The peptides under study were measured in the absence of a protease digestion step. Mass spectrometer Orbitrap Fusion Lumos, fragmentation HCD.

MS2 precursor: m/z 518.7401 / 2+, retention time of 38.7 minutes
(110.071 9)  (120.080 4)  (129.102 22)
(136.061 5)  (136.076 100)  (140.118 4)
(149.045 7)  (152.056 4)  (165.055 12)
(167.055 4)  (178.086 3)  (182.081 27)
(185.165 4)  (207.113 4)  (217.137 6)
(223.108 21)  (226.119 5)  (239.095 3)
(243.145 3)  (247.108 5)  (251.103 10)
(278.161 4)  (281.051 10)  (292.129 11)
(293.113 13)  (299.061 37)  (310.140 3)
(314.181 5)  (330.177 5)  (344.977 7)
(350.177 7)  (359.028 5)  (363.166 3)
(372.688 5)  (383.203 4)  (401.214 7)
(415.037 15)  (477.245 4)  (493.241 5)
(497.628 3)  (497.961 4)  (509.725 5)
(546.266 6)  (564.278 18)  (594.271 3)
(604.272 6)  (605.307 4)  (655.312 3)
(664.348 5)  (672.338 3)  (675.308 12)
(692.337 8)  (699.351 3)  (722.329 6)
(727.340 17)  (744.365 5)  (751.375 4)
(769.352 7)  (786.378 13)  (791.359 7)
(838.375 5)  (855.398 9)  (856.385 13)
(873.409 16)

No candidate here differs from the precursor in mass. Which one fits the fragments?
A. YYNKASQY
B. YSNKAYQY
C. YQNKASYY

B - YSNKAYQY.

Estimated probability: 0.99
What each peak is: y1 +Y 182.081; y2 +Q 310.140; y5 +KAY 672.338; y6 +N 786.378; y7 +S 873.409; b2 +YS 251.103; b4 +NK 493.241; b5 +A 564.278; b6 +Y 727.340; b7 +Q 855.398; y2-H2O 292.129; y2-NH3 293.113; y5-NH3 655.312; y6-NH3 769.352; y7-NH3 856.385; b5-H2O 546.266; b7-NH3 838.375; a2 223.108; a6 699.351; internal-NK 243.145; internal-NKA 314.181; internal-SNK 330.177; internal-AYQ 363.166; internal-SNKA 401.214; internal-NKAY 477.245; imm. Y 136.076